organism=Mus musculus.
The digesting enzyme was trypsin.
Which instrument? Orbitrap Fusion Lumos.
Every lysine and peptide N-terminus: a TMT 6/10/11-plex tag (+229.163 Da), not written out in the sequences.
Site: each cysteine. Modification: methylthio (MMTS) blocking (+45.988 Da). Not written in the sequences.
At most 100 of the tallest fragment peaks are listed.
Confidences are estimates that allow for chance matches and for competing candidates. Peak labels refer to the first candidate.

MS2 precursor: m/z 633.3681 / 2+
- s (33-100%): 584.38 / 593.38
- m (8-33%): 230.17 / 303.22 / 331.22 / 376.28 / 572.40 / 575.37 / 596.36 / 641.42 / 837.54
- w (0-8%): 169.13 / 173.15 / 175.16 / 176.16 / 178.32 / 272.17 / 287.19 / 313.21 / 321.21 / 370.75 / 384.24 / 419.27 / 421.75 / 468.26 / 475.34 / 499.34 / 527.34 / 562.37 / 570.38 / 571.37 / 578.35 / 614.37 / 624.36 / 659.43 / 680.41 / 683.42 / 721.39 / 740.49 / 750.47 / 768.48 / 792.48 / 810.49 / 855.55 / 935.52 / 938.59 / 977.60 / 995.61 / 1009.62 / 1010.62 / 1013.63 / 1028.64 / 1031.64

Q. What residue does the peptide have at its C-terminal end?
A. Lysine, written K.

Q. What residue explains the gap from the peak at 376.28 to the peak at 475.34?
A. The peaks are 99.06 apart, matching valine (V) with residue mass 99.07.

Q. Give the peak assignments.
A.
m/z 376.28: y1 +K
m/z 475.34: y2 +V
m/z 572.40: y3 +P
m/z 935.52: y6 +PVS(ph)
m/z 468.26: y6^2+
m/z 331.22: b1 +T
m/z 527.34: b3 +PV
m/z 641.42: y4-H3PO4
m/z 721.39: y4-H2O
m/z 321.21: y4-H3PO4^2+
m/z 740.49: y5-H3PO4
m/z 370.75: y5-H3PO4^2+
m/z 837.54: y6-H3PO4
m/z 419.27: y6-H3PO4^2+
m/z 596.36: b4-H3PO4
m/z 792.48: b6-H3PO4
m/z 303.22: a1
m/z 499.34: a3
m/z 584.38: precursor-H3PO4^2+
m/z 624.36: precursor-H2O^2+
m/z 230.17: whole tag

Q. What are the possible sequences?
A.
#1 TPVS(ph)PVK (0.99)